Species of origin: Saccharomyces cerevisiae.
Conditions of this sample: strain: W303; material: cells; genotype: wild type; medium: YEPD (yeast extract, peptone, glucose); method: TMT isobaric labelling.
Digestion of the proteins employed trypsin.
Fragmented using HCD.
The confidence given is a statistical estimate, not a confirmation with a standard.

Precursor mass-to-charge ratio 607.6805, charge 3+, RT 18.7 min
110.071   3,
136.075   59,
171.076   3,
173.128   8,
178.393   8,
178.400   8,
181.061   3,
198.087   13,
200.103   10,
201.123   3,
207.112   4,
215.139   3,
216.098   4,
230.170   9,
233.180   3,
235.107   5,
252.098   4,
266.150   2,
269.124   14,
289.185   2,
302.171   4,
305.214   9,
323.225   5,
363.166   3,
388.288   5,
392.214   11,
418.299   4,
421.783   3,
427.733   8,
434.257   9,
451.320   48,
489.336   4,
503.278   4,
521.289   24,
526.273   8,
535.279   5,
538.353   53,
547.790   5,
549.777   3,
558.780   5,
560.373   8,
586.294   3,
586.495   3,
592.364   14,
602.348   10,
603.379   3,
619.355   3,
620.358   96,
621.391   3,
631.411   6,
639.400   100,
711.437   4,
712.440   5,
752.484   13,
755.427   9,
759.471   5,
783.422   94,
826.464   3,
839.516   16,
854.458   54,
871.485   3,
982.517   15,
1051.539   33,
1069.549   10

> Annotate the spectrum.
| m/z | ion |
|---|---|
| 451.32 | y1 +K[TMTpro] |
| 538.35 | y2 +S |
| 639.40 | y3 +T |
| 752.48 | y4 +I |
| 839.52 | y5 +S |
| 434.26 | b1 +[TMTpro]-E |
| 521.29 | b2 +S |
| 620.36 | b3 +V |
| 783.42 | b4 +Y |
| 854.46 | b5 +A |
| 982.52 | b6 +Q |
| 1069.55 | b7 +S |
| 621.39 | y3-18 |
| 503.28 | b2-18 |
| 602.35 | b3-18 |
| 1051.54 | b7-18 |
| 592.36 | a3 |
| 755.43 | a4 |
| 826.46 | a5 |
| 173.13 | internal SI-28 |
| 198.09 | internal QS-18 |
| 200.10 | internal AQ |
| 201.12 | internal SI |
| 207.11 | internal YA-28 |
| 215.14 | internal IT |
| 216.10 | internal QS |
| 235.11 | internal YA |
| 302.17 | internal SIT |
| 363.17 | internal YAQ |
| 136.08 | Y immonium |
| 305.21 | cleaved tag |

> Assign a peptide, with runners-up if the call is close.
[TMTpro]-ESVYAQSITSK[TMTpro] (very high, 99%)

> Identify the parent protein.
5-methyltetrahydropteroyltriglutamate--homocysteine methyltransferase (MET6, P05694), residues 549 to 559.